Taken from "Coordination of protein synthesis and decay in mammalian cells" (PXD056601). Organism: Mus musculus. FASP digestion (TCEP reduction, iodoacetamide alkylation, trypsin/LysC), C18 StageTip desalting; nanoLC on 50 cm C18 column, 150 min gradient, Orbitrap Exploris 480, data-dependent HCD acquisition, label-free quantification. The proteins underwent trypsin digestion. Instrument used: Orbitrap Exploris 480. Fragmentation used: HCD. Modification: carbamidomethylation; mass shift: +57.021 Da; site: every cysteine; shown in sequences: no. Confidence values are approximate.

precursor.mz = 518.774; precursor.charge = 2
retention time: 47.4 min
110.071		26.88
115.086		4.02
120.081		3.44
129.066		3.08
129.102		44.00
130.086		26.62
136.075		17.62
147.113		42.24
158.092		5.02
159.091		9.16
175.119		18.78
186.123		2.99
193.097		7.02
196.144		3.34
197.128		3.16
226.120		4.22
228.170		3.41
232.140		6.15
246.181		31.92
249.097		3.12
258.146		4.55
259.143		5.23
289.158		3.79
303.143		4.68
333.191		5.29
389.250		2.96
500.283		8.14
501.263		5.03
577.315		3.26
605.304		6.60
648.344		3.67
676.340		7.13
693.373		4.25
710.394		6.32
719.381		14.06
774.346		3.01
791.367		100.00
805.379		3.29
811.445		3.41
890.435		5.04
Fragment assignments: {"y1-H2O": 129.102, "y1-NH3": 130.086, "immonium Y": 136.075, "y1": 147.113, "y2-H2O": 228.170, "y2": 246.181, "b2-NH3": 303.143, "b5": 605.304, "a6": 648.344, "b6": 676.340, "b7-NH3": 774.346, "b7": 791.367, "b8": 890.435}
Possible identities:
1) YRDGIADVK (secure)
PTMs: none
Formula: C45H73N13O15
Share of listed intensity explained: 64%
Bonds covered: 4 of 8
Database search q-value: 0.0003
Species: Mus musculus
Precursor neutral mass: 1035.533 Da
Stretches of unproven order: Y1-I5